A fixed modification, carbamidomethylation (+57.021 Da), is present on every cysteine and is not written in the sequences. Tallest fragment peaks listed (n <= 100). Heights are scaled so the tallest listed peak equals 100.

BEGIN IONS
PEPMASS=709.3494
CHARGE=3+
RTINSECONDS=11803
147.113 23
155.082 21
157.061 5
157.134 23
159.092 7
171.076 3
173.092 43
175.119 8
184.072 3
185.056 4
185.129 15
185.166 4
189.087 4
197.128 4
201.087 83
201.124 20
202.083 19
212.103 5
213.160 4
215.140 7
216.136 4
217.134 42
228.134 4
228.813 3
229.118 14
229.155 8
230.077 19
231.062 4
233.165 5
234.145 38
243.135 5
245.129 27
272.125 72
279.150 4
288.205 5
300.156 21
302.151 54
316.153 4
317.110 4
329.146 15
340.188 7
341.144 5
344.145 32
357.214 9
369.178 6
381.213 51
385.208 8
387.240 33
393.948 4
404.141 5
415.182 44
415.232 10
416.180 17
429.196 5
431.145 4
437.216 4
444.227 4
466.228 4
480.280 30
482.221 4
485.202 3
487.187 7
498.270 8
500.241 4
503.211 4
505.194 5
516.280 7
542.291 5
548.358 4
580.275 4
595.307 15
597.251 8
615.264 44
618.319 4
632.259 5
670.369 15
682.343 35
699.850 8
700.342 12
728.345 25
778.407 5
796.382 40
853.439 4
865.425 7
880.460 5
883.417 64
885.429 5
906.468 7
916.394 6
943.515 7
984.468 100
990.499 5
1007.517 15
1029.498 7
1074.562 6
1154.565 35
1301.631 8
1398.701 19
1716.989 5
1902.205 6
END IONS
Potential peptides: {"AEAIDDIPFGITSNSDVFSK": "very strong"}
Mods: none | Chemical formula: C94H144N22O34 | Calculated mass: 2125.0215 Da | Backbone bonds with an ion: 18 of 19 | Neutral mass: 2125.026 Da | Order not fixed by the main ion series: A1-E2
Ions assigned:
y1 147.113
AI-CO internal 157.134
TS-H2O internal 171.076
a2 173.092
SN-H2O internal 184.072
AI internal 185.129
TS internal 189.087
IT-H2O internal 197.128
b2 201.087
ID-CO internal 201.124
SN internal 202.083
IT internal 215.140
y2-H2O 216.136
PF-CO internal 217.134
ID internal 229.118
DD internal 231.062
y2 234.145
PF internal 245.129
b3 272.125
AID internal 300.156
PFG internal 302.151
NSD internal 317.110
IDD internal 344.145
a4 357.214
y3 381.213
b4 385.208
SNSD internal 404.141
AIDD internal 415.182
IPFG internal 415.232
NSDV internal 416.180
EAID internal 429.196
y4 480.280
b5-H2O 482.221
b5 500.241
PFGIT internal 516.280
y5 595.307
b6-H2O 597.251
b6 615.264
y6 682.343
y13²⁺ 699.850
b7 728.345
y7 796.382
y8 883.417
y9 984.468
b10 1029.498
y11 1154.565
y12 1301.631
y13 1398.701

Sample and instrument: Taxonomy: Homo sapiens. The sample: material: colon mucosa biopsy (sigmoid); clinical group: ulcerative colitis (non-inflamed tissue); method: nanoLC C18, Q Exactive Plus, positive DDA, label-free. The peptide ions were fragmented by HCD.